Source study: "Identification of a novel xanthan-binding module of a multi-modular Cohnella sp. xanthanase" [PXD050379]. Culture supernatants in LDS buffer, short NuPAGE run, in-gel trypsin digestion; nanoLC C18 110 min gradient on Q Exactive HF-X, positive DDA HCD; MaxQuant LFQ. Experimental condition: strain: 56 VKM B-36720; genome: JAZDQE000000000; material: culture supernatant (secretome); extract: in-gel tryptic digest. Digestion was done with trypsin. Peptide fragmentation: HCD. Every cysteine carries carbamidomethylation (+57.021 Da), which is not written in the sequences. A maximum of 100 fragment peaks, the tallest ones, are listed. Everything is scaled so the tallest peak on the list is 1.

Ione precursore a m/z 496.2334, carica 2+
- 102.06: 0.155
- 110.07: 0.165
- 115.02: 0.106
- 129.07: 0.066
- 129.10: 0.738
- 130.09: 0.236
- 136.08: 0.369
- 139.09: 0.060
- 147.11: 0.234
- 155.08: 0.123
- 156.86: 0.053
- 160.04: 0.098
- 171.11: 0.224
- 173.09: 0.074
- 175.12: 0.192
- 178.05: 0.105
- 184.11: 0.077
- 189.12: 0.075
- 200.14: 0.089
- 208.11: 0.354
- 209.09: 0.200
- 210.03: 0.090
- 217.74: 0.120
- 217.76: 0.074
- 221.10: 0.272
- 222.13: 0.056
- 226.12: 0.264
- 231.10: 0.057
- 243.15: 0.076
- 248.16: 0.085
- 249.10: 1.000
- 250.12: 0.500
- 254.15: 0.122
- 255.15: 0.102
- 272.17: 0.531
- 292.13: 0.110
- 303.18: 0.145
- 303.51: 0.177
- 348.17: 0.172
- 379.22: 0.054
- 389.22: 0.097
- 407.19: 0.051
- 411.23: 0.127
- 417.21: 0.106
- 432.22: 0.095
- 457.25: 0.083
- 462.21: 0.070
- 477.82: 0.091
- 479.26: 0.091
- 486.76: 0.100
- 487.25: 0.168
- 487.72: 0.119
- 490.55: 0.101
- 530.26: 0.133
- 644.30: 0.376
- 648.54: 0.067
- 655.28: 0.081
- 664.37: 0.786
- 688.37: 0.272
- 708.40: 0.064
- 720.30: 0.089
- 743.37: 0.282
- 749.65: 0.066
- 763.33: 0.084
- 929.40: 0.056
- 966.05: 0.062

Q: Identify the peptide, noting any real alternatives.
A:
- [-17.0265]-QHVNEEPR, very strong

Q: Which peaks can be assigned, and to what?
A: 102.06 [imm. E] | 110.07 [imm. H] | 175.12 [y_1] | 221.10 [a_2] | 249.10 [b_2] | 255.15 [y_2-NH3] | 272.17 [y_2] | 348.17 [b_3] | 462.21 [b_4] | 487.72 [parent-NH3²⁺] | 530.26 [y_4] | 644.30 [y_5] | 720.30 [b_6] | 743.37 [y_6]

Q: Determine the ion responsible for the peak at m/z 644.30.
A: The signal at m/z 644.30 is annotated y_5: the last 5 residues (NEEPR), charge 1+.

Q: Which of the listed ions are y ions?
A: y1, y2, y4, y5 and y6.

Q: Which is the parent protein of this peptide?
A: YqzM family protein (KB449_05155, A0ABT6TER7, Cohnella hashimotonis), residues 10 to 17.

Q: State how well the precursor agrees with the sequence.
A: The calculated m/z equals 496.2332; accordingly, the error equals +0.3 ppm.